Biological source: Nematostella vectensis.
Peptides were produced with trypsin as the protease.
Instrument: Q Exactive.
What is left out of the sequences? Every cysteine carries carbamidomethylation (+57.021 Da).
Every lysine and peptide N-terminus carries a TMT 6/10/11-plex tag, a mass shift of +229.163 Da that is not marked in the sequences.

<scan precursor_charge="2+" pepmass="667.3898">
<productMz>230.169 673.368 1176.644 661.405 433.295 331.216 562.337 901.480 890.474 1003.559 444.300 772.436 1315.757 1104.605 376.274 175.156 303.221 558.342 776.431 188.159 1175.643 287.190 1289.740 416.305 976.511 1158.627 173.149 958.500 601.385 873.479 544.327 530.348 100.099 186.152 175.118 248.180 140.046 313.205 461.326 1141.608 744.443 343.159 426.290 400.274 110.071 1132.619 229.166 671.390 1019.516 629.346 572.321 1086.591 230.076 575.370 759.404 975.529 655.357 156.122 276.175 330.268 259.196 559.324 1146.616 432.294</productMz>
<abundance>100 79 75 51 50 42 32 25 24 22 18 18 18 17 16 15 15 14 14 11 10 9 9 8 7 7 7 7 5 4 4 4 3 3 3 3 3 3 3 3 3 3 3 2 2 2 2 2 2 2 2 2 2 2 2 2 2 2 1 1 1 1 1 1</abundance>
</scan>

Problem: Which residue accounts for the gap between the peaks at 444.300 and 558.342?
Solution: Gap of 114.042 observed, consistent with residue mass 114.043 for asparagine (N).

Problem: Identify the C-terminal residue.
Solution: That is lysine (K).

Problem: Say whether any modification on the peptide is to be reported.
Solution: Negative.

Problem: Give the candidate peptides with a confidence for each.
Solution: TLNDVEGK (99%)

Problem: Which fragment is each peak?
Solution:
m/z 230.169: cleaved tag
m/z 673.368: b4
m/z 661.405: y4
m/z 433.295: y2
m/z 331.216: b1
m/z 562.337: y3
m/z 901.480: b6
m/z 890.474: y6
m/z 1003.559: y7
m/z 444.300: b2
m/z 772.436: b5
m/z 376.274: y1
m/z 303.221: a1
m/z 558.342: b3
m/z 776.431: y5
m/z 416.305: a2
m/z 958.500: b7
m/z 873.479: a6
m/z 544.327: y3-H2O
m/z 530.348: a3
m/z 744.443: a5
m/z 343.159: int. LND
m/z 426.290: b2-H2O
m/z 230.076: int. ND
m/z 759.404: y5-NH3
m/z 655.357: b4-H2O

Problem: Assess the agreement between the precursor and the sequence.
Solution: Using the theoretical m/z of 667.3900, one obtains an error of -0.3 ppm.

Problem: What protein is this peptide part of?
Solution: Uncharacterized protein (NEMVEDRAFT_v1g221377, A7T2H1), residues 664 to 671 (not unique: other genes encoding it, 1).